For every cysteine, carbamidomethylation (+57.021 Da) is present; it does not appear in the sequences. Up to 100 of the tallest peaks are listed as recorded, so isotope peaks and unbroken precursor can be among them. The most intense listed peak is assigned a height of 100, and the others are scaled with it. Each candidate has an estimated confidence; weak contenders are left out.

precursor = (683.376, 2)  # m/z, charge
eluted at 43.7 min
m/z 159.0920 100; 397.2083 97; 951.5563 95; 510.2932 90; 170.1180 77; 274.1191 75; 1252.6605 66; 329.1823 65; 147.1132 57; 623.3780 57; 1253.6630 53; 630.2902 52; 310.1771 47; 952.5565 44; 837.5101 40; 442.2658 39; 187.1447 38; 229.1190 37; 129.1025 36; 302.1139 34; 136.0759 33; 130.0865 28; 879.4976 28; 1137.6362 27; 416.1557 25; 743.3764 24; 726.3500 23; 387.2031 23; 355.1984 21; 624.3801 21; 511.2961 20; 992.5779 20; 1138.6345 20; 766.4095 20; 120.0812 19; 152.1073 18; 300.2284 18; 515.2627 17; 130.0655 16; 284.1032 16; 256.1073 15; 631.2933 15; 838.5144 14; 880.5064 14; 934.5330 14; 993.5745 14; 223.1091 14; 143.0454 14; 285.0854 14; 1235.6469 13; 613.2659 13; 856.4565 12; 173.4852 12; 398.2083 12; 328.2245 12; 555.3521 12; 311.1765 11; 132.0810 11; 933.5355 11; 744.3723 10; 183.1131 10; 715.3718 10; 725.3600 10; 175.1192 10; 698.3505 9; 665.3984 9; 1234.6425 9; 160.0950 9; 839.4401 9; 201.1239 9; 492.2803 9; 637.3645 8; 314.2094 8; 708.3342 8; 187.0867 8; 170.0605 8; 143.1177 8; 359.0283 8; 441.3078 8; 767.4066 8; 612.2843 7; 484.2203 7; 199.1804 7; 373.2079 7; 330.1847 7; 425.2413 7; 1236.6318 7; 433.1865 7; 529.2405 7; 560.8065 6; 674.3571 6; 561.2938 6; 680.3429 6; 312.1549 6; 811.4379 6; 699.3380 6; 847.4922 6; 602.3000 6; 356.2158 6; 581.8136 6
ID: IDWNK(+86.04)ILSYK
Match confidence: 0.90
Molecular formula: C65H100N14O18 | Calculated monoisotopic mass: 1364.7340 Da | Matched intensity: 71% | Backbone bonds with an ion: 9 of 9 | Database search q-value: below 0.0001 | Neutral mass: 1364.737 Da | Stretches of unproven order: none
Peak identities: 129.1025 y1-H2O, 130.0865 y1-NH3, 136.0759 imm Y, 147.1132 y1, 159.0920 imm W, 160.0950 imm W M+1, 201.1239 a2, 229.1190 b2, 274.1191 internal DW-CO, 300.2284 internal K(+86.04)I-CO, 302.1139 internal DW, 310.1771 y2, 314.2094 internal ILS, 328.2245 internal K(+86.04)I, 329.1823 internal NK(+86.04), 330.1847 internal NK(+86.04) M+1, 387.2031 a3, 397.2083 y3, 398.2083 y3 M+1, 416.1557 internal DWN, 441.3078 internal K(+86.04)IL, 442.2658 internal NK(+86.04)I, 492.2803 y4-H2O, 510.2932 y4, 511.2961 y4 M+1, 515.2627 internal WNK(+86.04), 529.2405 b4, 555.3521 internal NK(+86.04)IL, 560.8065 y8-NH3²⁺, 623.3780 y5, 624.3801 y5 M+1, 630.2902 internal DWNK(+86.04), 631.2933 internal DWNK(+86.04) M+1, 725.3600 b5-H2O, 726.3500 b5-NH3, 743.3764 b5, 837.5101 y6, 838.5144 y6 M+1, 839.4401 b6-NH3, 856.4565 b6, 933.5355 y7-H2O, 934.5330 y7-NH3, 951.5563 y7, 952.5565 y7 M+1, 1137.6362 y8, 1138.6345 y8 M+1, 1234.6425 y9-H2O, 1235.6469 y9-H2O M+1, 1252.6605 y9, 1253.6630 y9 M+1

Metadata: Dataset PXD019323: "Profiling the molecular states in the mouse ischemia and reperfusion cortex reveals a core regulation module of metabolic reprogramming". The material is from Mus musculus. Digested with trypsin. Measured on Q Exactive Plus (HCD).